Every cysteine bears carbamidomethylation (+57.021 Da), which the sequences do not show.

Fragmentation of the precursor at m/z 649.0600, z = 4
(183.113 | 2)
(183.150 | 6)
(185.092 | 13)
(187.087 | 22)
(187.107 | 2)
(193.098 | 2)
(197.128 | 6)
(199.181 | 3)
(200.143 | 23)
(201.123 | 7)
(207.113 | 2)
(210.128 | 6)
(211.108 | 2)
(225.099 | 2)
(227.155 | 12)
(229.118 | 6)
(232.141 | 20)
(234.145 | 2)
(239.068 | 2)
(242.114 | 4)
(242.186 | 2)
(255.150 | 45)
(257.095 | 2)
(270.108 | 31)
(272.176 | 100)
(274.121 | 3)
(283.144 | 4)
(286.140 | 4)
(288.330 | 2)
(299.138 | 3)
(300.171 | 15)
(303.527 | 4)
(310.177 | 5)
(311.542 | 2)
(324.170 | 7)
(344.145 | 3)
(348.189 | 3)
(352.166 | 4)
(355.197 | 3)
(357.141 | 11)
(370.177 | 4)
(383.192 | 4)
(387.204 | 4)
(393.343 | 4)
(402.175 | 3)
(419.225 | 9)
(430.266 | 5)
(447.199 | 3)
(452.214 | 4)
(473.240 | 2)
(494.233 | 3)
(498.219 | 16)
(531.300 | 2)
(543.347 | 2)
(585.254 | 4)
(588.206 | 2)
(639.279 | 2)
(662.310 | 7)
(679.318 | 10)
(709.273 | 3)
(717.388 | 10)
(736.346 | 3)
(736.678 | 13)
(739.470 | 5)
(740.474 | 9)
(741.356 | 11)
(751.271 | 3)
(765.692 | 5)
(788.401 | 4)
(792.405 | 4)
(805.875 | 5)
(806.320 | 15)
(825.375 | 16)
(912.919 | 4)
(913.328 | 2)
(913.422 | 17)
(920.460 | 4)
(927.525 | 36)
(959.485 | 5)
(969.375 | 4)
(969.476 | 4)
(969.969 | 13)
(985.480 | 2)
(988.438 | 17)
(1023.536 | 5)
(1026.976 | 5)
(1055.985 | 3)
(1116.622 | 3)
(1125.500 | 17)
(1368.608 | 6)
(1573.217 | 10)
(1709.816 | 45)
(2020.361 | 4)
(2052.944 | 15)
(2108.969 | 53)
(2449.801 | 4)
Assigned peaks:
- y2, 232.141
- int(SPG), 242.114
- int(PGD), 270.108
- a2, 272.176
- int(GDL), 286.140
- b2, 300.171
- int(DLD), 344.145
- int(ISPG), 355.197
- int(SPGD), 357.141
- int(PGDL), 383.192
- b3, 387.204
- int(PGDLD), 498.219
- y6, 709.273
- y19+++, 736.346
- y12++, 741.356
- y13++, 805.875
- y7, 806.320
- y15++, 912.919
- y8, 969.375
- y16++, 969.476
- y17++, 1026.976
- y9, 1125.500
- y11, 1368.608
- y14, 1709.816
- y17, 2052.944
Top candidate: WISPGDLDVEIKDRYPGCMEGR - 0.99
Mods: only the fixed ones
Elemental formula: C112H173N31O36S2
Calculated monoisotopic mass: 2592.2101 Da
Share of listed intensity explained: 40%
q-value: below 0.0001
Probable second peptide in the scan: HDQIGQIQVPLGSVDLAR, charge 3, m/z 649.35; its peaks: b4 494.233, b6 679.318, y7 717.388, b7 792.405, b8 920.460, y9 927.525

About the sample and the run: Species of origin: Schistosoma mansoni. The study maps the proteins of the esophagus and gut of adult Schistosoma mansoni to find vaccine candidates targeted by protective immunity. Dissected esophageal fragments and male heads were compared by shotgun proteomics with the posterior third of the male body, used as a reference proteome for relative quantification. The sample: material: esophageal fragment; time: adult, 45 days after mouse infection. The enzyme used for digestion was trypsin.